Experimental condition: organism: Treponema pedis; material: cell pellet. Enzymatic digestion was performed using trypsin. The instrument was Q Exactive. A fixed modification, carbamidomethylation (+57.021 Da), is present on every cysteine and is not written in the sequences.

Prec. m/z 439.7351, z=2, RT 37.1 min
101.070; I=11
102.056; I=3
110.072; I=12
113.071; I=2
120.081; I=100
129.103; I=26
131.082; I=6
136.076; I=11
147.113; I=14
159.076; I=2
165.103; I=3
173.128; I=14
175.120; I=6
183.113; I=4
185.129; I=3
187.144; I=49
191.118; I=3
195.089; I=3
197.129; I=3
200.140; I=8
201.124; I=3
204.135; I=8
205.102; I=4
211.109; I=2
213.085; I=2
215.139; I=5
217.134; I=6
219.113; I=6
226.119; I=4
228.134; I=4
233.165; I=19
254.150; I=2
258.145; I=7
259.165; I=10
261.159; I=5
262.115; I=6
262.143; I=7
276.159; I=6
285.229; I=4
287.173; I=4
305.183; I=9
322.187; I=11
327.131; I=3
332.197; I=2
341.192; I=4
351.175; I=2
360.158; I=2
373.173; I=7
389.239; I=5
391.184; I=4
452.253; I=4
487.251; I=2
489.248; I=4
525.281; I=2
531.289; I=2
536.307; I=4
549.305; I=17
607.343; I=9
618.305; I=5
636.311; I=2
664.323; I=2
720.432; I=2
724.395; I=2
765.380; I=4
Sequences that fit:
- TLDPFTGK, very strong
Molecular formula: C40H63N9O13
Calculated mass: 877.4545 Da
Precursor error: +1.3 ppm
Matched intensity: 48%
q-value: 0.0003
Interpreted peaks: imm(F) (120.08), a2 (187.14), y1-18 (129.10), y5 (549.31), y1 (147.11), y3 (305.18), y2 (204.14), b2 (215.14), y3-18 (287.17), y4 (452.25), b2-18 (197.13), y5-18 (531.29), int DP (213.09), int DPF (360.16)
Further peaks fit a co-eluting peptide: ASIAFIEK (2+), giving b2 (159.08), y3 (389.24), y4 (536.31), y5 (607.34), y6 (720.43)